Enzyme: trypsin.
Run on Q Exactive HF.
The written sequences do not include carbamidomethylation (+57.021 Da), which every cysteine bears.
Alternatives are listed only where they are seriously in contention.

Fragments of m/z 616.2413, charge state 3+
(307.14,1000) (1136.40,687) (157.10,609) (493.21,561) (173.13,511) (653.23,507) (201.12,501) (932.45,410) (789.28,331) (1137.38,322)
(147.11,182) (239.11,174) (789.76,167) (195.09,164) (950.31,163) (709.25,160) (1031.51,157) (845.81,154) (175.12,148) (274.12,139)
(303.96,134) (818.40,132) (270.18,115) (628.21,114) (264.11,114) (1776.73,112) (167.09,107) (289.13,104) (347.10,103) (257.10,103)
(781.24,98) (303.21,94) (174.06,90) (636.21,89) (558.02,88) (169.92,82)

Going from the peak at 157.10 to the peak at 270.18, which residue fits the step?
The distance between the peaks is 113.08, which fits the residue mass of leucine or isoleucine (L/I), 113.08.

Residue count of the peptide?
The peptide is 16 residues long.

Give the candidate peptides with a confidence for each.
GVLCSGHGECHCGECK (confident, 99%)

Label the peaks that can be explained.
147.11 y1 | 307.14 y2 | 493.21 y4 | 653.23 y5 | 1136.40 y9 | 709.25 y12++ | 789.28 y13++ | 845.81 y14++ | 157.10 b2 | 270.18 b3 | 289.13 y2-H2O | 636.21 y5-NH3 | 628.21 y10-H2O++ | 167.09 internal GH-CO | 195.09 internal GH | 274.12 internal LC | 347.10 internal GEC